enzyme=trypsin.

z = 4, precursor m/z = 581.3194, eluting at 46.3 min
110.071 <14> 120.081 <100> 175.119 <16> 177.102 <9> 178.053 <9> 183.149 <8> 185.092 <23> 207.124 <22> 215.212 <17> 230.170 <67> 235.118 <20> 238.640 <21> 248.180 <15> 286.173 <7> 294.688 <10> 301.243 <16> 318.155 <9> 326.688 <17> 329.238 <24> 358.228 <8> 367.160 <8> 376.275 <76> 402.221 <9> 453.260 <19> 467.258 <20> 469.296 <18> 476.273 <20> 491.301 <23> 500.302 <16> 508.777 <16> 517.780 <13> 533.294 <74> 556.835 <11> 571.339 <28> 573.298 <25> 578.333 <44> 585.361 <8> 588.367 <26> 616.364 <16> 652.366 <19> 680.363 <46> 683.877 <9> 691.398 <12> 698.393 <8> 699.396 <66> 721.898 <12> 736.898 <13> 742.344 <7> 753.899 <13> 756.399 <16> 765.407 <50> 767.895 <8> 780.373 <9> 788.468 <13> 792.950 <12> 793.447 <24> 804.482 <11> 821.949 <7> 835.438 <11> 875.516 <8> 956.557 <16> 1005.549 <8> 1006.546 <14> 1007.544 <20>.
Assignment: [+229.1629]-VM[+15.9949]GFIGGTSDRPAPISDK[+229.1629] (confidence 99%)
Modified residues: a TMT 6/10/11-plex tag on the N-terminus, oxidation on M2 and a TMT 6/10/11-plex tag on K18
Molecular formula: C96[13C]8H170N24[15N]2O31S
Theoretical neutral mass: 2321.2455 Da
Precursor error: +1.3 ppm
Backbone bonds with an ion: 12 of 17
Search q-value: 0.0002
Residues the ladder does not order: G7-D10, P12-A13, P14-I15
Fragment assignments: 120.081 is F immonium; 230.170 is tag ion; 301.243 is a1; 329.238 is b1; 376.275 is y1; 469.296 is b3-CH4SO; 476.273 is b2; 491.301 is y2; 533.294 is b3; 556.835 is y8^2+; 578.333 is y3; 616.364 is b4-CH4SO; 652.366 is a4; 680.363 is b4; 736.898 is y12^2+; 756.399 is y13-H2O^2+; 765.407 is y13^2+; 767.895 is b13^2+; 788.468 is y5; 793.447 is b5; 821.949 is y14^2+; 956.557 is y7